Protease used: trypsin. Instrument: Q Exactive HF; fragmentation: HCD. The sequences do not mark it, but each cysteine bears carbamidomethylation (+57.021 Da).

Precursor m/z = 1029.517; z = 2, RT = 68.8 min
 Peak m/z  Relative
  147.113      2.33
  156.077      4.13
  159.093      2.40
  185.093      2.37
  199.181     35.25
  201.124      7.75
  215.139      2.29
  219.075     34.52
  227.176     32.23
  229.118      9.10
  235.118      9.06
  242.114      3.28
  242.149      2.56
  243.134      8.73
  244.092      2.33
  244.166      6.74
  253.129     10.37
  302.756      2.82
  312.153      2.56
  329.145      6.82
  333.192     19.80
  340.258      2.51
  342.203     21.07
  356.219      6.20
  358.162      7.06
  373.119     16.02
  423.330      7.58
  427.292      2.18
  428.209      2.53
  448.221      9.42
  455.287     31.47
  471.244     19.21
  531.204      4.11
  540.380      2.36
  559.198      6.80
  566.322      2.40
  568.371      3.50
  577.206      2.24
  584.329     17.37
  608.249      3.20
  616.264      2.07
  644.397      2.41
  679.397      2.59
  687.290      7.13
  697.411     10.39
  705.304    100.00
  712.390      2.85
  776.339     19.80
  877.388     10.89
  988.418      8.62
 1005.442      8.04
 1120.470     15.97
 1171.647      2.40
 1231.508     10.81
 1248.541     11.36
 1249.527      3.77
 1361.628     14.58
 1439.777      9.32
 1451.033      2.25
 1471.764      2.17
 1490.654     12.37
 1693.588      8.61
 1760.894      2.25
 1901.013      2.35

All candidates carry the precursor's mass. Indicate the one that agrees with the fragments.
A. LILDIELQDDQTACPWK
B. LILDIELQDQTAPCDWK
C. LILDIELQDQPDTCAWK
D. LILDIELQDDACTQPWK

B. b and y ion matches: 12 for A, 17 for B, 13 for C and 12 for D.

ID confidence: firm, 99%
Peak assignments:
- 705.304: y5
- 199.181: a2
- 227.176: b2
- 455.287: b4
- 342.203: int ILD
- 333.192: y2
- 776.339: y6
- 471.244: int LDIE
- 373.119: int PCD
- 1120.470: y9
- 1361.628: y11
- 1490.654: y12
- 1248.541: y10
- 877.388: y7
- 1231.508: y10-17
- 697.411: b6
- 448.221: y3
- 229.118: int LD
- 243.134: int IE
- 988.418: y8-17
- 1005.442: y8
- 201.124: int LD-28
- 687.290: y5-18
- 358.162: int DIE
- 559.198: int PCDW
- 356.219: int IEL
- 568.371: b5
- 608.249: y4
- 679.397: b6-18
- 242.149: int LQ
- 340.258: b3
- 159.093: imm. W
- 540.380: a5
- 147.113: y1
- 244.092: int QD
- 215.139: int IE-28
- 427.292: a4
- 616.264: y10-17(2+)